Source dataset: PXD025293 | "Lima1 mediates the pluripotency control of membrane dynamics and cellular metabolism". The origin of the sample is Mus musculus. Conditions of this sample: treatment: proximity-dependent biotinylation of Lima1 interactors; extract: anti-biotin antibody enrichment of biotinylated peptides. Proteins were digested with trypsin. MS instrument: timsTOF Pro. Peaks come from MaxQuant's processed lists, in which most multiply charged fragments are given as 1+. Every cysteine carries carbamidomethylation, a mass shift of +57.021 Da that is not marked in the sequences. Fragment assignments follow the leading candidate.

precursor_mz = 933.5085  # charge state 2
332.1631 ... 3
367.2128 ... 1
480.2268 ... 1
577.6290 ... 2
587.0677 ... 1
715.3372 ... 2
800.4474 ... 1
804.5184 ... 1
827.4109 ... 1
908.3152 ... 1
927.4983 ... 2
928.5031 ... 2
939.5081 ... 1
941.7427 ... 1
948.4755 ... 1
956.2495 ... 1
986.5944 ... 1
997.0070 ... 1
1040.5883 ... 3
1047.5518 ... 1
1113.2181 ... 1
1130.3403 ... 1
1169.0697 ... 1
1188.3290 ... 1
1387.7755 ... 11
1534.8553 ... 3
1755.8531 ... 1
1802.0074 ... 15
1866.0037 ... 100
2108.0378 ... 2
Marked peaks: y7 927.4983 | y8 +L 1040.5883 | y11 +PHL 1387.7755 | y12 +F 1534.8553 | b3 +M[Oxidation]AL 332.1631 | b8 939.5081 | parent 1866.0037 | y7 M+1 928.5031
Likeliest peptide: M[Oxidation]ALFPHLLQPVLWER
ID confidence: 80%
Also possible: n/a
Precursor neutral mass: 1865.002 Da